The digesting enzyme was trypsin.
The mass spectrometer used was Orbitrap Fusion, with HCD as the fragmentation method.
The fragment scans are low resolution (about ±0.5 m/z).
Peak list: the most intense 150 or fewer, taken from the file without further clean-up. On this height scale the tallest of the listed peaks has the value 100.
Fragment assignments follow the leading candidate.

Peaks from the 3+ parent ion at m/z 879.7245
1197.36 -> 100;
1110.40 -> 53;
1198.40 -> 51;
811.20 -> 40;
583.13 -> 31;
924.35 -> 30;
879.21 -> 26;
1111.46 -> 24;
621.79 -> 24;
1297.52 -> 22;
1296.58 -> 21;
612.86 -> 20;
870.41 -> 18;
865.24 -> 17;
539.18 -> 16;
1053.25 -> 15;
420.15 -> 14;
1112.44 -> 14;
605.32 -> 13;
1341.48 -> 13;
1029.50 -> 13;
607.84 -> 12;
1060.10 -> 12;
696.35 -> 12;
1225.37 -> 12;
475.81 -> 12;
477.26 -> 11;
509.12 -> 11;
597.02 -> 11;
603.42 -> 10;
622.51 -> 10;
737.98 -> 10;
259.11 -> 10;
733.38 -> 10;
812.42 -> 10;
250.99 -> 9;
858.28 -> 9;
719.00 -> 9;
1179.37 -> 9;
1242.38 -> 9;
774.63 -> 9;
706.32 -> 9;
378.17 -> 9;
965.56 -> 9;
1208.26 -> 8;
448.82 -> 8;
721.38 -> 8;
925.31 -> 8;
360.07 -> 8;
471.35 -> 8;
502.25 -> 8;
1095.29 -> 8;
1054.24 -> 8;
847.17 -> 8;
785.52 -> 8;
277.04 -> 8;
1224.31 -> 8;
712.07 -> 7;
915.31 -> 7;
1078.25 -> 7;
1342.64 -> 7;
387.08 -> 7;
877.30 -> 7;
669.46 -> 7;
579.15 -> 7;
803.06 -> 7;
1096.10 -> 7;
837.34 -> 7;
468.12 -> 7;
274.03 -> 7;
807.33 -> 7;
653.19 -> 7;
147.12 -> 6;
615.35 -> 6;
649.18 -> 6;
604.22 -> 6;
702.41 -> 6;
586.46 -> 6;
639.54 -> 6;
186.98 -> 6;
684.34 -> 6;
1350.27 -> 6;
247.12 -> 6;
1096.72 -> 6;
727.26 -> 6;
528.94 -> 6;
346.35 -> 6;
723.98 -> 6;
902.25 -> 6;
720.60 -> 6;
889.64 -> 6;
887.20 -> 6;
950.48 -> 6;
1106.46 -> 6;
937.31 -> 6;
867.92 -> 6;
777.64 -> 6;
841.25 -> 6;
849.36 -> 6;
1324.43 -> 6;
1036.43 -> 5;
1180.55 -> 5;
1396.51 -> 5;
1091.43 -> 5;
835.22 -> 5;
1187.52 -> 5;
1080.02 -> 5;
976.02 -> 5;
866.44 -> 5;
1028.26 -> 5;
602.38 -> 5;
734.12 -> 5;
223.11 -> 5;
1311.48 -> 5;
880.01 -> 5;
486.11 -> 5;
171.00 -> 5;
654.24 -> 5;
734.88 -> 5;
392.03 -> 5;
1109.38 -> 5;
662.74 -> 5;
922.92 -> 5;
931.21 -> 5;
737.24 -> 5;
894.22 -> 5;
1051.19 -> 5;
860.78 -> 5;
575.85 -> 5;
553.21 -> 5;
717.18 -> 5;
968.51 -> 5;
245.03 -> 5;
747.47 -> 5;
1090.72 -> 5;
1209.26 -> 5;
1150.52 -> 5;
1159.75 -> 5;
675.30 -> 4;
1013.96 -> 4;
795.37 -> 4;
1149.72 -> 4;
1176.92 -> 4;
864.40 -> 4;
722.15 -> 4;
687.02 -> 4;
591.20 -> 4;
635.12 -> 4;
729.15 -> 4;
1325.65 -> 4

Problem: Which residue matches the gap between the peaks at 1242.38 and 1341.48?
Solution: Difference 99.10, in line with valine (V) (residue mass 99.07).

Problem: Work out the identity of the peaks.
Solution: 147.12 -> y(1) | 250.99 -> b(2) | 259.11 -> y(2)-17 | 420.15 -> y(4) | 509.12 -> b(4) | 583.13 -> y(5) | 621.79 -> b(10)(2+) | 696.35 -> y(6) | 737.24 -> b(6) | 811.20 -> y(7) | 865.24 -> b(7) | 924.35 -> y(8) | 925.31 -> y(8) M+1 | 1053.25 -> y(9) | 1054.24 -> y(9) M+1 | 1095.29 -> b(9) | 1110.40 -> y(10) | 1111.46 -> y(10) M+1 | 1197.36 -> y(11) | 1198.40 -> y(11) M+1 | 1225.37 -> b(10)-17 | 1242.38 -> b(10) | 1296.58 -> y(12) | 1297.52 -> y(12) M+1 | 1341.48 -> b(11) | 1342.64 -> b(11) M+1

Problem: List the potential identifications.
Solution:
- YSEENNQTEM(+15.99)VVSGEIDIYGSEK: confident

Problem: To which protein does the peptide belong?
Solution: Anti-sigma factor antagonist (HMPREF0389_01180, D6GSU3), residues 9 to 31.

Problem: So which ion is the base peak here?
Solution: The ion observed at m/z 1197.36 is y(11). It represents the last 11 residues (SGEIDIYGSEK), charge 1+.

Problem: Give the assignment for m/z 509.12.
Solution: At m/z 509.12 the ion is b(4), which denotes the first 4 residues (YSEE), charge 1+.